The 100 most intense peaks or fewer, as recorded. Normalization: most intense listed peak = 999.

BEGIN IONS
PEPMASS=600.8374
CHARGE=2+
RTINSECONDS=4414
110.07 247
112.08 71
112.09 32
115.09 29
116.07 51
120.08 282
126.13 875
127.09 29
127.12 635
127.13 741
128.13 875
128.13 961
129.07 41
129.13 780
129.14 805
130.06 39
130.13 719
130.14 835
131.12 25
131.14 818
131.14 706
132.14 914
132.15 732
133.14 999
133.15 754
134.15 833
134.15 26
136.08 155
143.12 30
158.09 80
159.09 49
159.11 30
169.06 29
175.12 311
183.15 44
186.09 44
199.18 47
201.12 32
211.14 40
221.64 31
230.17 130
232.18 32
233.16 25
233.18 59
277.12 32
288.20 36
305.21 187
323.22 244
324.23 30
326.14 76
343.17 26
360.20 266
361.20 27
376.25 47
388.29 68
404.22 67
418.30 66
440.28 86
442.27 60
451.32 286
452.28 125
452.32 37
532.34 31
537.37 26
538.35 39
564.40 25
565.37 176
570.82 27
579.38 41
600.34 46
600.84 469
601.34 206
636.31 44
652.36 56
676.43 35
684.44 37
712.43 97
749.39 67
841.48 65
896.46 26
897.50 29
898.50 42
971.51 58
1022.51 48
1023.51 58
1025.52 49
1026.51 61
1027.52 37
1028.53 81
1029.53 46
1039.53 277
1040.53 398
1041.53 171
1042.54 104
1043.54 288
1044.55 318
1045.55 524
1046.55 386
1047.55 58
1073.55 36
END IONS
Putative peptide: (tmtpro)-FLFEGQR
Estimated probability: 0.99
Modifications: a TMTpro tag on the N-terminus
Residues the ladder does not order: none
Peak identities: 175.12 = y1, 360.20 = y3, 636.31 = y5, 749.39 = y6, 452.28 = b1, 565.37 = b2, 712.43 = b3, 841.48 = b4, 898.50 = b5, 158.09 = y1-NH3, 343.17 = y3-NH3, 537.37 = a2, 684.44 = a3, 600.84 = parent++, 112.09 = imm(R-NH3), 120.08 = imm(F), 305.21 = intact tag, 126.13 = reporter, 127.12 = reporter, 127.13 = reporter, 128.13 = reporter, 128.13 = reporter, 129.13 = reporter, 129.14 = reporter, 130.13 = reporter, 130.14 = reporter, 131.14 = reporter, 131.14 = reporter, 132.14 = reporter, 132.15 = reporter, 133.14 = reporter, 133.15 = reporter, 134.15 = reporter, 134.15 = reporter, 361.20 = y3 isotope, 601.34 = parent++ isotope

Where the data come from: The sample was taken from Homo sapiens. Proteins were digested with trypsin. MS2 spectra: HCD, acquired on Orbitrap Exploris 480.